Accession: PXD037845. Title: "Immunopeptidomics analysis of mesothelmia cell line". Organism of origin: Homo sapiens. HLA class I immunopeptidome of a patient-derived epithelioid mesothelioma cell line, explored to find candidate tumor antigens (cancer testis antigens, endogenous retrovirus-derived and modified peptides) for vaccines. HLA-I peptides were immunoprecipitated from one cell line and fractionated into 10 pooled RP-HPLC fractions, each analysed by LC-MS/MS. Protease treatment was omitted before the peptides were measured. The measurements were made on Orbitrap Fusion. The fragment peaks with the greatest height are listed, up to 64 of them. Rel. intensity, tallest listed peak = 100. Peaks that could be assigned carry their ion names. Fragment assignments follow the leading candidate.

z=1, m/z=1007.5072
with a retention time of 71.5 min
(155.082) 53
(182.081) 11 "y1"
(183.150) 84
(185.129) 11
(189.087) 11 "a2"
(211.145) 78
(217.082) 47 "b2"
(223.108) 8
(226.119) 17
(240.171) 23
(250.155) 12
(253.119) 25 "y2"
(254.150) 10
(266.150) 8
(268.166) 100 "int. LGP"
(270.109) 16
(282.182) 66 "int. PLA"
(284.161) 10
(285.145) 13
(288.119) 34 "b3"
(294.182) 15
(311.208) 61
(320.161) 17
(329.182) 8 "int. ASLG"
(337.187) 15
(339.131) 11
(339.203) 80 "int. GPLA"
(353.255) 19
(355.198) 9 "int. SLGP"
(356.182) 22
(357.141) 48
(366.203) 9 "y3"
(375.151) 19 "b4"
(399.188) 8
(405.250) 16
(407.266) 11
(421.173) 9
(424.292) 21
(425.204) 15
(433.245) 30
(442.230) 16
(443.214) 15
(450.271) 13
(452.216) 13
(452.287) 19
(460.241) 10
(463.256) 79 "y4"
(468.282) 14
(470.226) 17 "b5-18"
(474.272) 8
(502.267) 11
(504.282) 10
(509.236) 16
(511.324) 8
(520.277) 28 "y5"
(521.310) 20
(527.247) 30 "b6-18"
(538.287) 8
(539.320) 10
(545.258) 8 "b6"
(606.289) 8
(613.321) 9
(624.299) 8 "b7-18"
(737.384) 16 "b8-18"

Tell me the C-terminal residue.
Tyrosine, i.e. Y.

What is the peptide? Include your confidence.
{"SEASLGPLAY": "very strong, 99%"}

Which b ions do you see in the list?
b2, b3, b4 and b6.

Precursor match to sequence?
The calculated m/z equals 1007.5044; accordingly, the error equals +2.8 ppm.

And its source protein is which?
SWI/SNF complex subunit SMARCC2 (SMARCC2, Q8TAQ2), residues 652 to 661.

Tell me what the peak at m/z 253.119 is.
The signal at m/z 253.119 is annotated y2: the last 2 residues (AY), charge 1+.